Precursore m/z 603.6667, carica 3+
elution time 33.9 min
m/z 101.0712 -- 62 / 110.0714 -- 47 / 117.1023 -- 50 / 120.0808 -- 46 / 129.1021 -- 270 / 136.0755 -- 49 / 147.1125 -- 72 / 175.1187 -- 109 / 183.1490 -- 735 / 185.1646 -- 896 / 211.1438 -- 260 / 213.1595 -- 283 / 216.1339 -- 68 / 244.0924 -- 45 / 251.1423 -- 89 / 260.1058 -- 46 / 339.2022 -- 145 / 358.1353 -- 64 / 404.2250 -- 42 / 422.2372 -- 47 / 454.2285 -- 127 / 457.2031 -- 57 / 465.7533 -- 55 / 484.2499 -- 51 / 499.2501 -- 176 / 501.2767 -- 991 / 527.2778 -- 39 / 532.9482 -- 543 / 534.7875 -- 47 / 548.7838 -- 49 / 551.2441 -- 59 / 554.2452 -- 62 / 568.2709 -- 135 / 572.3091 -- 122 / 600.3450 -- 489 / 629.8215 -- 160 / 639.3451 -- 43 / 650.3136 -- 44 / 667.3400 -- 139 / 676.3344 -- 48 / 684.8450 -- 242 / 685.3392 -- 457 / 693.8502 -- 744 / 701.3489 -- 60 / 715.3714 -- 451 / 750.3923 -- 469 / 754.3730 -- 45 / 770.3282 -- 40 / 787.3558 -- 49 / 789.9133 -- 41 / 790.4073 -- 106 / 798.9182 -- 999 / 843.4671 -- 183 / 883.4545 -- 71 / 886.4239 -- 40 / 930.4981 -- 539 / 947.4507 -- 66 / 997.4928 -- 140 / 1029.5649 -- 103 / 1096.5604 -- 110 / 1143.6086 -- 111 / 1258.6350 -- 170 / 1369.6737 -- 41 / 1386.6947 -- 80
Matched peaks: y1 +R 175.12 | y3 +QT 404.23 | y4 +P 501.28 | y4++ 251.14 | y5 +V 600.35 | y6 +D 715.37 | y7 +K 843.47 | y7++ 422.24 | y8 +S 930.50 | y8++ 465.75 | y9 +V 1029.56 | y10 +N 1143.61 | y10++ 572.31 | y11 +D 1258.64 | y11++ 629.82 | y12 +Q 1386.69 | y12++ 693.85 | y13++ +I 750.39 | y14++ +P 798.92 | y14+++ 532.95 | b2 +VL 213.16 | y4-NH3 484.25 | y12-NH3 1369.67 | y12-H2O++ 684.85 | y12-NH3++ 685.34 | y14-H2O++ 789.91 | y14-NH3++ 790.41 | a2 185.16 | internal LP-CO 183.15 | internal LP 211.14 | internal SK 216.13 | internal QD 244.09 | internal PIQ 339.20 | internal QDN 358.14 | internal PIQD 454.23 | internal QDNV 457.20 | internal PIQDN 568.27 | internal PIQDNV 667.34 | immonium Q 101.07
Top candidate: VLPIQDNVSKDVPQTR
Probability: 99%
Modifications: none
Calculated monoisotopic mass: 1807.9792 Da
Share of listed intensity explained: 86%
Backbone bonds with an ion: 13 of 15
Protein's organism: Homo sapiens
Observed mass: 1807.978 Da

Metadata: The sample under study is from Homo sapiens. Conditions of this sample: material: right atrium biopsy; clinical group: mitral valve regurgitation; fraction: 3. The peptides come from proteins digested with trypsin. Instrument used: Q Exactive. Fragmentation used: HCD.